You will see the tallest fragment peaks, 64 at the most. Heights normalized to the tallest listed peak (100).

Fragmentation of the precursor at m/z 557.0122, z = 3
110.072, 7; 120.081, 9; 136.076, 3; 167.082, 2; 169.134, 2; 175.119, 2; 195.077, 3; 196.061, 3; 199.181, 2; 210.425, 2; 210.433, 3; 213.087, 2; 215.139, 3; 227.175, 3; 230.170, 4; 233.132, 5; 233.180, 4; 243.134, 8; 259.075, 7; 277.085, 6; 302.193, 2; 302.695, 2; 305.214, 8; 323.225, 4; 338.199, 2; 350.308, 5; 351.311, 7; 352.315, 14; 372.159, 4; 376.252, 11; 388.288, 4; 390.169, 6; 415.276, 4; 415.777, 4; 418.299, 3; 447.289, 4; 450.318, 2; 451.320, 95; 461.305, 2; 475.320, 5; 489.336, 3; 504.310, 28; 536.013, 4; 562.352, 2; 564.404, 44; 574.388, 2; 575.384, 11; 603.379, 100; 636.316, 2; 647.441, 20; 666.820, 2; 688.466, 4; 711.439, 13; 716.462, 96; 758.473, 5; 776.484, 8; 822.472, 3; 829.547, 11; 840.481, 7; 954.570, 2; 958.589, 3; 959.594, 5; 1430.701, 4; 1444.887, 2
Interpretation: (tmtpro)-AAGVILEM(ox)IK(tmtpro)
Posterior probability: 99%
Molecular formula: C63[13C]14H135N13[15N]4O20S
Calculated monoisotopic mass: 1668.0141 Da
Precursor mass error: +0.4 ppm
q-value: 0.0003
Protein: RuvB-like helicase (RUVBL2, A0A9F2NH56)
Residues: 54-63
Observed mass: 1668.015 Da
Residues the ladder does not order: none
Labelled peaks: {"IL-CO internal": 199.181, "LE-CO internal": 215.139, "IL internal": 227.175, "LE internal": 243.134, "EM(ox)-H2O internal": 259.075, "EM(ox) internal": 277.085, "intact tag": 305.214, "LEM(ox)-H2O internal": 372.159, "b1": 376.252, "LEM(ox) internal": 390.169, "b2": 447.289, "y1": 451.320, "b3": 504.310, "y2": 564.404, "a4": 575.384, "b4": 603.379, "y3-CH4SO": 647.441, "a5": 688.466, "y3": 711.439, "b5": 716.462, "y4-CH4SO": 776.484, "y4-H2O": 822.472, "b6": 829.547, "y4": 840.481, "b7": 958.589}

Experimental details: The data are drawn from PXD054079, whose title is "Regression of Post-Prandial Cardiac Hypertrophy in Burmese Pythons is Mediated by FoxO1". Source organism: Python bivittatus. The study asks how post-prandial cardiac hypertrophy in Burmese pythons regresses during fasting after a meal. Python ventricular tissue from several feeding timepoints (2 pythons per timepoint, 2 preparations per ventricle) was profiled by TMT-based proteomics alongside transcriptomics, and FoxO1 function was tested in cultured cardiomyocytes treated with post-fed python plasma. Conditions of this sample: material: heart ventricle tissue; mixed: pooled feeding timepoints (TMT multiplex). The peptides result from digestion with trypsin. Spectrometer: Q Exactive HF-X. These are deconvoluted peaks, so an ion of higher charge, the precursor included, can appear at its 1+ m/z.